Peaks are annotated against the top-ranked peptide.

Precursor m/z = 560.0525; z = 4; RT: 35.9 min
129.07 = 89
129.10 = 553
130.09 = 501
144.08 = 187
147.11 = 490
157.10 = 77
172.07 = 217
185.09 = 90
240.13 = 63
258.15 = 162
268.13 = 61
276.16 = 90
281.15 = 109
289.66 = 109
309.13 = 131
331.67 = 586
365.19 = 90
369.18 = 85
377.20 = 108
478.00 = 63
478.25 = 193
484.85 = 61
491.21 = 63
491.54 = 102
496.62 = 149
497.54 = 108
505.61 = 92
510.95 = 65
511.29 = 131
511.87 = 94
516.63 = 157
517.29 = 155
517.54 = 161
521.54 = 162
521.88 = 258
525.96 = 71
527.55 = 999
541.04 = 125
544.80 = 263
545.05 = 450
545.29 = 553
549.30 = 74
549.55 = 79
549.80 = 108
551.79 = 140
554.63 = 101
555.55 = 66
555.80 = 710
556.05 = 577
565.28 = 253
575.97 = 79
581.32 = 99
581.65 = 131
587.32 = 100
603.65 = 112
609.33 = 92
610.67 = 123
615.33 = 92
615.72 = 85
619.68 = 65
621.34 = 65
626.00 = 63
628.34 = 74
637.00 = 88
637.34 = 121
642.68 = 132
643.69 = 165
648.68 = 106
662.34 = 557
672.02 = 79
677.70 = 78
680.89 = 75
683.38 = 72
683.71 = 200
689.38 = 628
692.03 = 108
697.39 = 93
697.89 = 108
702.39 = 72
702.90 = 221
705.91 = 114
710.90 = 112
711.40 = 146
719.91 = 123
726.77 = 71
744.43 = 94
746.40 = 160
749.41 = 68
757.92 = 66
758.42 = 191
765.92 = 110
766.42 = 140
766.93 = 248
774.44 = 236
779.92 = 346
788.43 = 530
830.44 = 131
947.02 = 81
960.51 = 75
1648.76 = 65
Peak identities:
mz,ion
147.11,y1
276.16,y2
377.20,y3
478.25,y4
565.28,y5
662.34,y6
331.67,y6^2+
830.44,y15^2+
289.66,b4^2+
746.40,b6
719.91,b12^2+
788.43,b13^2+
525.96,b13^3+
587.32,b15^3+
129.10,y1-H2O
130.09,y1-NH3
258.15,y2-H2O
281.15,b4-NH3^2+
365.19,b6-NH3^2+
710.90,b12-H2O^2+
711.40,b12-NH3^2+
779.92,b13-NH3^2+
555.55,precursor-H2O^4+
555.80,precursor-NH3^4+
556.05,precursor-NH3^4+ isotope
Top hit: (+57.02)-QHVRPAPPRLQTHPSTTEK
Estimated probability: 40%
Not ruled out: QH(+57.02)VRPAPPRLQTHPSTTEK 25%

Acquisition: Sample origin: Trichoplusia ni. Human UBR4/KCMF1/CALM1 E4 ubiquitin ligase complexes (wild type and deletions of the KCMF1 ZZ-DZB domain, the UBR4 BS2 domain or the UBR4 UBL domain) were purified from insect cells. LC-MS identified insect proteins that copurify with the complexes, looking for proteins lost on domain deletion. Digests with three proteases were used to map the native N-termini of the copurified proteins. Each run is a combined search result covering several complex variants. Digestion was done with trypsin. Spectra from Orbitrap Exploris 480, fragmentation method HCD.